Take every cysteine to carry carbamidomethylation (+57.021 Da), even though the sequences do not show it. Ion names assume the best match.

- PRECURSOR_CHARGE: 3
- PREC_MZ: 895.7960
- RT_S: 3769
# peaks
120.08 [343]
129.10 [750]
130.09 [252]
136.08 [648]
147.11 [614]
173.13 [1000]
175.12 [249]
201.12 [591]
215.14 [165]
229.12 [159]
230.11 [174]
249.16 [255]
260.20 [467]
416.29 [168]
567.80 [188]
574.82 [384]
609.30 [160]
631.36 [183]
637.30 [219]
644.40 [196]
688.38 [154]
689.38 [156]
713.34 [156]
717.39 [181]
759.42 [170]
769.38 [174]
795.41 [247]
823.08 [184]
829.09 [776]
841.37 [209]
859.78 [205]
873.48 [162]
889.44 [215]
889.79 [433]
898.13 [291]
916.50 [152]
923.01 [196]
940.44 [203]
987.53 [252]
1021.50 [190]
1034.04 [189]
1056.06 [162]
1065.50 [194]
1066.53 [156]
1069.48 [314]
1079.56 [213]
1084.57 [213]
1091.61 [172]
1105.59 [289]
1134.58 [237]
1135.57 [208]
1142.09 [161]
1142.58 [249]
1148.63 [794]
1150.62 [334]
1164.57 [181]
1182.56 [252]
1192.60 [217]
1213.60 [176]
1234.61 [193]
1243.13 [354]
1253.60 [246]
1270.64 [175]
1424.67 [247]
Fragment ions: y1 +K at 147.11; y2 +L at 260.20; y4 +GV at 416.29; y6 +VE at 644.40; y7 +D at 759.42; y10 +GFK at 1091.61; y11 +G at 1148.63; y11^2 at 574.82; y12^2 +I at 631.36; y13^2 +N at 688.38; y17^2 at 873.48; y18^2 +V at 923.01; y19^2 +E at 987.53; y20^2 +H at 1056.06; y21^2 +G at 1084.57; y22^2 +D at 1142.09; y23^2 +T at 1192.60; y23^3 at 795.41; y24^2 +T at 1243.13; y24^3 at 829.09; b2 +SI at 201.12; b8 at 841.37; b9 +V at 940.44; b10 +E at 1069.48; b11 +L at 1182.56; b12 +A at 1253.60; b14 +GN at 1424.67; b15^2 +I at 769.38; b20^2 at 1021.50; b24^2 at 1213.60; y1-H2O at 129.10; y1-NH3 at 130.09; b11-H2O at 1164.57; a2 at 173.13; precursor-H2O^3 at 889.79; internal IT at 215.14; internal EV at 229.12; immonium F at 120.08; y22^2 iso1 at 1142.58
Rank 1: SITTDGHEVELAGNIGGFKDVEGVLK
Probability: 0.99
Alternative assignments: n/a
Modified residues: none; Molecular formula: C117H189N31O41; Precursor error: +0.2 ppm; Measured neutral mass: 2684.366 Da; Residues whose order the peaks leave open: S1-I2, G17-K19, V21-E22, G23-V24

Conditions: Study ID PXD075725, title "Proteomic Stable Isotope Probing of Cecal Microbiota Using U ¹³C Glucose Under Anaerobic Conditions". The sample: organism: mouse cecal microbiota; treatment: 100% U-13C glucose labelling; medium: deoxygenated M9 medium with 0.3 g/L sodium thioglycolate; setting: anaerobic incubation. Protease for the digest: trypsin. Instrument = Orbitrap Fusion Lumos; fragmentation = HCD.